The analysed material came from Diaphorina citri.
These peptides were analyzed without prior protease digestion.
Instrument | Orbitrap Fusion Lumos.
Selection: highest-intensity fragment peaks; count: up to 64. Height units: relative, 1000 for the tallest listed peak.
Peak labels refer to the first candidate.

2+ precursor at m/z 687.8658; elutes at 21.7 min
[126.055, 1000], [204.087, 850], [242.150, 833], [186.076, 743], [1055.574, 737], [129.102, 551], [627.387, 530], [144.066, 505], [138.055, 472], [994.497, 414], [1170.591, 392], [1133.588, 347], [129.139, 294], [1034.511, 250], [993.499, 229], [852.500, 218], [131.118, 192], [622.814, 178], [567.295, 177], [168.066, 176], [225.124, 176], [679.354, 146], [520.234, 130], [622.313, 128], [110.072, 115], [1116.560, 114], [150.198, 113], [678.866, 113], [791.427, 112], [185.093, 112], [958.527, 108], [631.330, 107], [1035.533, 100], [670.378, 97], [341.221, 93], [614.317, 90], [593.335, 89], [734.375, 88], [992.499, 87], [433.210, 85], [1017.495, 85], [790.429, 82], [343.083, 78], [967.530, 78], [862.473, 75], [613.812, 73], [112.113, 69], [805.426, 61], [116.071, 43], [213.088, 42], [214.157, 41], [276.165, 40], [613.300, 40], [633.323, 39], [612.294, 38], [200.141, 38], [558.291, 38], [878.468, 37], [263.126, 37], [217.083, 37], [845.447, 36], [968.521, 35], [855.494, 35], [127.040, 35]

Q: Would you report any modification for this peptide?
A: None.

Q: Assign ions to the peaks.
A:
b_2 242.15
y_11 1133.59
y_10 1034.51
y_12-NH3^2 622.81
y_11^2 567.30
b_2-NH3 225.12
parent-NH3^2 679.35
y_5 520.23
y_12-H2O^2 622.31
y_11-NH3 1116.56
parent-H2O^2 678.87
y_12^2 631.33
b_3 341.22
b_11^2 593.34
y_7 734.38
y_4 433.21
y_10-NH3 1017.50
y_8 862.47
a_2 214.16
y_6 633.32
y_11-H2O^2 558.29
y_8-NH3 845.45
b_8 855.49

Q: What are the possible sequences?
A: IQVGDKTISKDNG
P(correct): 99%